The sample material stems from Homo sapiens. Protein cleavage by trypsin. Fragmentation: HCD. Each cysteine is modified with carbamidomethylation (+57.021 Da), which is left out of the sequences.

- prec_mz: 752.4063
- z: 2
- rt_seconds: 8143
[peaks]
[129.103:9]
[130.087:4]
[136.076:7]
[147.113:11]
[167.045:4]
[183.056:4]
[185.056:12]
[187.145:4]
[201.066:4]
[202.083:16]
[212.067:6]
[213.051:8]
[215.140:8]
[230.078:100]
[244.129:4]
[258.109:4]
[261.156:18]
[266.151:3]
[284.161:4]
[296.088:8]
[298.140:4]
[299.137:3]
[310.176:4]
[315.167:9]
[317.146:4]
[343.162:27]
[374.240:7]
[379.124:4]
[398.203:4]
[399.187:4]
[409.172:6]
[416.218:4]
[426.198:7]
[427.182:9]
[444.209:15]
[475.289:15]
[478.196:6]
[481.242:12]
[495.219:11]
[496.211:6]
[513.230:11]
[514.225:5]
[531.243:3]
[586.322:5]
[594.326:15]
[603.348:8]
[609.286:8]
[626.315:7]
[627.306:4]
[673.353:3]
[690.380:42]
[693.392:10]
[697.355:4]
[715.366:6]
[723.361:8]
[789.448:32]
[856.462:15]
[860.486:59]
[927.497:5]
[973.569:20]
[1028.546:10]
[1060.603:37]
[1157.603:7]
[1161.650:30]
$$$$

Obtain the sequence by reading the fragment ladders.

Precursor: m/z 752.4063; charge: 2+; neutral mass: 1502.798 Da.

y ladder as read from the C-terminus, with water plus a proton (19.018) as the base:
y1 147.113: +128.095 = K
y2 261.156: +114.043 = N
y3 374.240: +113.084 = L/I
y4 475.289: +101.049 = T
y5 603.348: +128.059 = Q
y6 690.380: +87.032 = S
y7 789.448: +99.068 = V
y8 860.486: +71.038 = A
y9 973.569: +113.083 = L/I
y10 1060.603: +87.034 = S
y11 1161.650: +101.047 = T
Remainder from the last y ion to MH+: 342.16 = residues not identified by this step

b ladder from the N-terminus, baseline proton = 1.007:
b2 230.078: +229.071 = possibly D + N
b3 343.162: +113.084 = L/I
b4 444.209: +101.047 = T
b5 531.243: +87.034 = S
b7 715.366: +184.123 = possibly A + L/I

These steps get as far as [gap 229.071]LTSLAVSQTLNK, leaving the gaps open. L is written for L/I.

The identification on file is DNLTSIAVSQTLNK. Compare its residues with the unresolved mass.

DN accounts for the 229.071 gap (calc. 229.070).
The peptide's calculated mass is 1502.794 Da.

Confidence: 0.99
Labelled peaks:
y1-H2O: 129.103
y1-NH3: 130.087
y1: 147.113
int LT-CO: 187.145
a2: 202.083
b2-H2O: 212.067
b2-NH3: 213.051
int LT: 215.140
b2: 230.078
y2-NH3: 244.129
y2: 261.156
int SQT-H2O: 299.137
a3: 315.167
int SQT: 317.146
b3: 343.162
y3: 374.240
a4: 416.218
b4-H2O: 426.198
b4-NH3: 427.182
b4: 444.209
y4: 475.289
b5-H2O: 513.230
b5: 531.243
y5-NH3: 586.322
y5: 603.348
b6-H2O: 626.315
b6-NH3: 627.306
y6-NH3: 673.353
y6: 690.380
b7-H2O: 697.355
b7: 715.366
y7: 789.448
y8: 860.486
y9: 973.569
y10: 1060.603
y11: 1161.650